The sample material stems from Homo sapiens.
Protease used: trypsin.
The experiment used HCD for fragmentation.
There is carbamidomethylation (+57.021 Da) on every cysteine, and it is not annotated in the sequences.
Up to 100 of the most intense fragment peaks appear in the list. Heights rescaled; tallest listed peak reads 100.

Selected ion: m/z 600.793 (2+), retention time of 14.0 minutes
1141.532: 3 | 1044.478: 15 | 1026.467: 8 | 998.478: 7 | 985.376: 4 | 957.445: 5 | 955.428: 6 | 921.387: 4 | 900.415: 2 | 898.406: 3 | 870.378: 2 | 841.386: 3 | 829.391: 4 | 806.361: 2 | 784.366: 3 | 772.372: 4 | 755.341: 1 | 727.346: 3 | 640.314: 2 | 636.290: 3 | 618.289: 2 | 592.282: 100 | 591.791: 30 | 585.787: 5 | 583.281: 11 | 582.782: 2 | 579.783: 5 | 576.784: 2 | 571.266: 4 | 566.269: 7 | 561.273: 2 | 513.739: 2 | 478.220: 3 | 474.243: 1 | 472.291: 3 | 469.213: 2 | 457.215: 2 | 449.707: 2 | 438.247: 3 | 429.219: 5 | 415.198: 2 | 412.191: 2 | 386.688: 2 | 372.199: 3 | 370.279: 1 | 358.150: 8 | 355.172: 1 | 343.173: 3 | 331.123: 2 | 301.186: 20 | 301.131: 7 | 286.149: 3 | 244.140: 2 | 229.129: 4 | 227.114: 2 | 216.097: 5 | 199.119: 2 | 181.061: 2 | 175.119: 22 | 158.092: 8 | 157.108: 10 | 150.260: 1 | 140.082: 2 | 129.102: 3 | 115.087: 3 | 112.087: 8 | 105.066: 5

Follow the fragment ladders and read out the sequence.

The 2+ precursor at m/z 600.793 corresponds to a neutral mass of 1199.571 Da.

y series (read from the C-terminus; start 19.018, water plus a proton):
y1 175.119: +156.101 = R
y(n) 474.243: +299.124 = a gap of unknown composition
y(n) 561.273: +87.030 = S
y(n) 618.289: +57.016 = G
y(n) 772.372: +154.083 = perhaps G + P (order unknown)
y(n) 829.391: +57.019 = G
y(n) 900.415: +71.024 = A
y(n) 957.445: +57.030 = G
y(n) 1044.478: +87.033 = S
Going from the last y ion to the whole peptide (MH+): 156.10 = R

b series, N-terminal end first, starting from the mass of a proton (1.007):
b2 244.140: +243.133 = perhaps D + K, or R + S (order unknown)
b(n) 372.199: +128.059 = perhaps Q, or A + G (order unknown)
b(n) 429.219: +57.020 = G
b(n) 640.314: +211.095 = perhaps N + P (order unknown)
b(n) 727.346: +87.032 = S
b(n) 784.366: +57.020 = G
b(n) 841.386: +57.020 = G
b(n) 898.406: +57.020 = G
b(n) 955.428: +57.022 = G
b(n) 1026.467: +71.039 = A
From the end of the b ladder to the whole peptide (MH+, less water): 156.10 = R

Putting the steps together: RSGAG[154.083 Da]GSGGGGAR. This is not a full sequence.

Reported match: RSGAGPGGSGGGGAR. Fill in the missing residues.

154.083 = PG (calculated 154.074)
Whole peptide: calculated 1199.576 Da, measured 1199.571.

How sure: secure
Peak identities: 592.282: precursor-NH3++; 591.791: precursor-H2O++; 175.119: y1; 1044.478: y14; 157.108: y1-H2O; 1026.467: b14; 158.092: y1-NH3; 112.087: immonium R-NH3; 566.269: b7-NH3; 998.478: a14; 955.428: b13; 957.445: y13; 216.097: int. SGA; 429.219: b5; 829.391: y11; 772.372: y10; 229.129: y2-NH3; 478.220: b13++; 286.149: y3-NH3; 372.199: b4; 898.406: b12; 727.346: b9; 343.173: y4-NH3; 841.386: b11; 784.366: b10; 227.114: b2-NH3; 386.688: y10++; 244.140: b2; 415.198: y11++; 449.707: b12++; 513.739: b14++; 618.289: y8; 457.215: y6-NH3; 469.213: b13-H2O++; 640.314: b8; 412.191: b5-NH3; 900.415: y12; 561.273: y7; 355.172: b4-NH3; 755.341: y10-NH3; 474.243: y6